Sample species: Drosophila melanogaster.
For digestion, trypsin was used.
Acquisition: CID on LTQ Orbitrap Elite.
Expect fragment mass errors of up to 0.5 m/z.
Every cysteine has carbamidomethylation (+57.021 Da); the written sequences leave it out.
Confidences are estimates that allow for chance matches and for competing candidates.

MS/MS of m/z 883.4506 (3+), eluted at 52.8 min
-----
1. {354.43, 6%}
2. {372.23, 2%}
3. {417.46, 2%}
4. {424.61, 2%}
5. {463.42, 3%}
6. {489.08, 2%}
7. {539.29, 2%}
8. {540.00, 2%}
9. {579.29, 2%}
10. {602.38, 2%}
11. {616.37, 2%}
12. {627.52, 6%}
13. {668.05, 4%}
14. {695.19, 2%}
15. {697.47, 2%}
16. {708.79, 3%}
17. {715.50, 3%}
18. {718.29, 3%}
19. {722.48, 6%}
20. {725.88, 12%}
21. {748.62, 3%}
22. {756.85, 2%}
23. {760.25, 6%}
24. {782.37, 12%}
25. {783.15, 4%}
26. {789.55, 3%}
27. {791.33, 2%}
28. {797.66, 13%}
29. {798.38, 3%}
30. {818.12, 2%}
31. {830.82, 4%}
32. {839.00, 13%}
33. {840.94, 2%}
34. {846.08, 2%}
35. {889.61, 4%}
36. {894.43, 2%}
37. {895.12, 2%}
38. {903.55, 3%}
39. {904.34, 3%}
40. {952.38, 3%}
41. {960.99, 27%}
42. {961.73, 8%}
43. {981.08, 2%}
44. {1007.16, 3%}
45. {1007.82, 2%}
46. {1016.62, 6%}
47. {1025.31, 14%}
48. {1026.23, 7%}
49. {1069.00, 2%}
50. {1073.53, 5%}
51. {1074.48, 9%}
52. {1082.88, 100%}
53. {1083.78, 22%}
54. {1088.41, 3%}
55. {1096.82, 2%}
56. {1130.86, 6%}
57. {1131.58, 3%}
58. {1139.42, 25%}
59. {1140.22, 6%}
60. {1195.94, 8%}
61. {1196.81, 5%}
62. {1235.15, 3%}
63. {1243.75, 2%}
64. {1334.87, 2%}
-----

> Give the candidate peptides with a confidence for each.
EELIDEDELIDTHGNGLKPIGGVGK (very strong, 99%)

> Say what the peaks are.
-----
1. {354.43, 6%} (n/a)
2. {372.23, 2%} (b3+)
3. {417.46, 2%} (n/a)
4. {424.61, 2%} (n/a)
5. {463.42, 3%} (y10++)
6. {489.08, 2%} (n/a)
7. {539.29, 2%} (n/a)
8. {540.00, 2%} (n/a)
9. {579.29, 2%} (n/a)
10. {602.38, 2%} (n/a)
11. {616.37, 2%} (n/a)
12. {627.52, 6%} (y7+)
13. {668.05, 4%} (y14++)
14. {695.19, 2%} (n/a)
15. {697.47, 2%} (n/a)
16. {708.79, 3%} (n/a)
17. {715.50, 3%} (n/a)
18. {718.29, 3%} (n/a)
19. {722.48, 6%} (n/a)
20. {725.88, 12%} (y15++)
21. {748.62, 3%} (n/a)
22. {756.85, 2%} (n/a)
23. {760.25, 6%} (n/a)
24. {782.37, 12%} (y16++)
25. {783.15, 4%} (n/a)
26. {789.55, 3%} (n/a)
27. {791.33, 2%} (n/a)
28. {797.66, 13%} (y23+++)
29. {798.38, 3%} (n/a)
30. {818.12, 2%} (n/a)
31. {830.82, 4%} (n/a)
32. {839.00, 13%} (n/a)
33. {840.94, 2%} (n/a)
34. {846.08, 2%} (n/a)
35. {889.61, 4%} (n/a)
36. {894.43, 2%} (n/a)
37. {895.12, 2%} (n/a)
38. {903.55, 3%} (n/a)
39. {904.34, 3%} (n/a)
40. {952.38, 3%} (n/a)
41. {960.99, 27%} (y19++)
42. {961.73, 8%} (n/a)
43. {981.08, 2%} (n/a)
44. {1007.16, 3%} (n/a)
45. {1007.82, 2%} (n/a)
46. {1016.62, 6%} (n/a)
47. {1025.31, 14%} (y20++)
48. {1026.23, 7%} (n/a)
49. {1069.00, 2%} (n/a)
50. {1073.53, 5%} (n/a)
51. {1074.48, 9%} (n/a)
52. {1082.88, 100%} (y21++)
53. {1083.78, 22%} (n/a)
54. {1088.41, 3%} (n/a)
55. {1096.82, 2%} (y12+)
56. {1130.86, 6%} (n/a)
57. {1131.58, 3%} (n/a)
58. {1139.42, 25%} (y22++)
59. {1140.22, 6%} (n/a)
60. {1195.94, 8%} (y23++)
61. {1196.81, 5%} (n/a)
62. {1235.15, 3%} (n/a)
63. {1243.75, 2%} (n/a)
64. {1334.87, 2%} (y14+)
-----

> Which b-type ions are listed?
b3.

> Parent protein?
Methylcytosine dioxygenase TET (Tet, M9NEY8), residues 1573 to 1597.

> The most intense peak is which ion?
Peak m/z 1082.88 -> y21++: the last 21 residues (DEDELIDTHGNGLKPIGGVGK), charge 2+.